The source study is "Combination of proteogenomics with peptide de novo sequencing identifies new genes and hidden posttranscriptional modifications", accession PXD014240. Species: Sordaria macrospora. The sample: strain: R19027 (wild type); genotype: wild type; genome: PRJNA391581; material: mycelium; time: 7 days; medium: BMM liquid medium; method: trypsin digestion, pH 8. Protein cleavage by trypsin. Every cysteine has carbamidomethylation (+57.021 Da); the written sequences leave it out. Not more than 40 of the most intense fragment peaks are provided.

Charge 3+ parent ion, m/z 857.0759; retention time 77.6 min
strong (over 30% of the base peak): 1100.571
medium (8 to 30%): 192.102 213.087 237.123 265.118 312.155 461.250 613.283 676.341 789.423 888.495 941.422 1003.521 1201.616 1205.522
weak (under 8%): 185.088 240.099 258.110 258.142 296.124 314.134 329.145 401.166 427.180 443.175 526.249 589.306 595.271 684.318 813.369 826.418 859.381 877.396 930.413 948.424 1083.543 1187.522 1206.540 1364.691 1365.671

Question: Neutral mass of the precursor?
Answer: Evaluating 3 × (m/z − 1.00728) gives 2568.206 Da.

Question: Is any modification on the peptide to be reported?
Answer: None to report.

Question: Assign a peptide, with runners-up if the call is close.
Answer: YTPDTEGLAEQYTPDVLSQWQK
Match confidence: firm, 99%
Other possibilities: -

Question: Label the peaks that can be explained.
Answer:
ion	m/z
PD internal	213.087
a2	237.123
y2-NH3	258.142
b2	265.118
TPD-H2O internal	296.124
PDV internal	312.155
TPD internal	314.134
AEQ internal	329.145
PDTE internal	443.175
y3	461.250
y4	589.306
PDTEGL internal	613.283
y5	676.341
y6	789.423
b8-H2O	859.381
b8	877.396
y7	888.495
b9-H2O	930.413
b9	948.424
y8	1003.521
y9-NH3	1083.543
y9	1100.571
b11-H2O	1187.522
y10	1201.616
b11	1205.522
y11	1364.691

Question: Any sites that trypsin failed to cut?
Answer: No site was missed.